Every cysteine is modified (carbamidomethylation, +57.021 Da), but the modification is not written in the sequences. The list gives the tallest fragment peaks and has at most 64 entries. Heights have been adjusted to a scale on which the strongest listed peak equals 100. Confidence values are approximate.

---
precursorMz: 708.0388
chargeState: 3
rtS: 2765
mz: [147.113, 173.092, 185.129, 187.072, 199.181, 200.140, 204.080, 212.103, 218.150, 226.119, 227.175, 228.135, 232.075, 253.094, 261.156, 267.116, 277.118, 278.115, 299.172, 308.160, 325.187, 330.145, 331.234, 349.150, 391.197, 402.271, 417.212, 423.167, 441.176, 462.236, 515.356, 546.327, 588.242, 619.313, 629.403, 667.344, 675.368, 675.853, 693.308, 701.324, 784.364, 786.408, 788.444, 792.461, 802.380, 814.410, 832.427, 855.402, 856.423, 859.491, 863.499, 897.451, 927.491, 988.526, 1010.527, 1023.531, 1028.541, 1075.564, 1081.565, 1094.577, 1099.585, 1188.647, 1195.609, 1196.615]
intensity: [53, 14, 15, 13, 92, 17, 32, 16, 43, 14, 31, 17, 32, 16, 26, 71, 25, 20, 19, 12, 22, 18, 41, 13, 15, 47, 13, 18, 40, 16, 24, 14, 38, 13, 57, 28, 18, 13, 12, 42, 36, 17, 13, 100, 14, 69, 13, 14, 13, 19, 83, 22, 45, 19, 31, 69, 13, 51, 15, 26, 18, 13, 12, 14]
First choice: IISTHDFLTACAYNLALAK (99%)
PTMs: only the fixed ones; Calculated mass: 2121.0929 Da; Error: +0.8 ppm; Matched intensity: 67%; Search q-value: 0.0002
Annotated peaks:
147.113,y1
173.092,internal-TA
185.129,internal-LA
199.181,a2
200.140,y2-H2O
204.080,internal-AC-CO
218.150,y2
227.175,b2
228.135,internal-NL
232.075,internal-AC
253.094,internal-HD
261.156,internal-FL
278.115,internal-YN
299.172,internal-NLA
331.234,y3
349.150,internal-AYN
391.197,internal-YNL
402.271,y4
441.176,internal-STHD
462.236,internal-AYNL
515.356,y5
629.403,y6
667.344,b6
786.408,a7
792.461,y7
814.410,b7
863.499,y8
927.491,b8
1010.527,b9-H2O
1023.531,y9
1028.541,b9
1081.565,b10-H2O
1094.577,y10
1099.585,b10
1195.609,y11
1196.615,y11 isotope

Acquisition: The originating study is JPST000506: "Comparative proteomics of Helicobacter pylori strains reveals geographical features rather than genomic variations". The peptides come from proteins digested with trypsin.